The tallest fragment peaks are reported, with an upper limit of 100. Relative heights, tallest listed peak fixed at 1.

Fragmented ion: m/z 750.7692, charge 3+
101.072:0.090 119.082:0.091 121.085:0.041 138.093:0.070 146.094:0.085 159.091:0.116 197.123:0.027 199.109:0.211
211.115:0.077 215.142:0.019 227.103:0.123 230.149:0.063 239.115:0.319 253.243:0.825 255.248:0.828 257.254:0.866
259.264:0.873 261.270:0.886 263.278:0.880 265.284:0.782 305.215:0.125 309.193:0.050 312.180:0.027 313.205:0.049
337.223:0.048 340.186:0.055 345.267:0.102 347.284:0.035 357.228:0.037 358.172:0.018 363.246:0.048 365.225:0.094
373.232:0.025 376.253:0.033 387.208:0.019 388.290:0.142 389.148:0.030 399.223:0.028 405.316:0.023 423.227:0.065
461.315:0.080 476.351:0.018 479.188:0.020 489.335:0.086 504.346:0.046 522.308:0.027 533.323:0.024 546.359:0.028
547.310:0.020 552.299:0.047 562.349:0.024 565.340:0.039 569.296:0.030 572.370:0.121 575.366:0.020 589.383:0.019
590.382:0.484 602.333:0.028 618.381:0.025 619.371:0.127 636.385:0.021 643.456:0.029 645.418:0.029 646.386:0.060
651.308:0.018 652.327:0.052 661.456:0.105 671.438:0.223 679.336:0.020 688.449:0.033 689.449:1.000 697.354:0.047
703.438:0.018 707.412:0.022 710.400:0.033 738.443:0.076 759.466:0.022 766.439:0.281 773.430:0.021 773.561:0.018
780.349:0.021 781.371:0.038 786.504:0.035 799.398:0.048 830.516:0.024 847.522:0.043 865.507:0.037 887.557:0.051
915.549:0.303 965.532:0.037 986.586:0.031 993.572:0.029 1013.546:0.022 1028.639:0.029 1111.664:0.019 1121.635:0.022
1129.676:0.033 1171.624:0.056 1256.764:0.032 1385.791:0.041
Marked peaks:
ion	m/z
y3	619.371
y4	766.439
y5	865.507
y6	993.572
y7	1121.635
b1	376.253
b2	489.335
b3	590.382
b4	689.449
b5	786.504
b6	915.549
b7	1028.639
b8	1129.676
b10	1385.791
y2-18	504.346
b3-18	572.370
b4-18	671.438
b8-18	1111.664
a4	661.456
internal PEL	340.186
internal TQQ	358.172
internal PELTQ	569.296
internal PELTQQ	697.354
immonium Q	101.072
whole tag	305.215
Possible identities:
#1 (tmtpro)-ALTVPELTQQVFD(-h2o)AK(tmtpro)	85%
#2 something unlisted	15%
Modified residues: a TMTpro tag on the N-terminus, dehydration on D13 and a TMTpro tag on K15 | Bond coverage: 12 of 14 | Precursor neutral mass: 2249.286 Da | Order taken from the database: D13-K15

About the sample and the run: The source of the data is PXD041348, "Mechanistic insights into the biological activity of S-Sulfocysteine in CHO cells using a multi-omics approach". Sampled organism(s): Cricetulus griseus. The sample: run type: fraction series; strain: CHO-K1 GS; material: cells; extract: tryptic peptides, high pH reversed-phase fraction; fraction: fraction 3. Protease for the digest: trypsin. The instrument used was timsTOF Pro.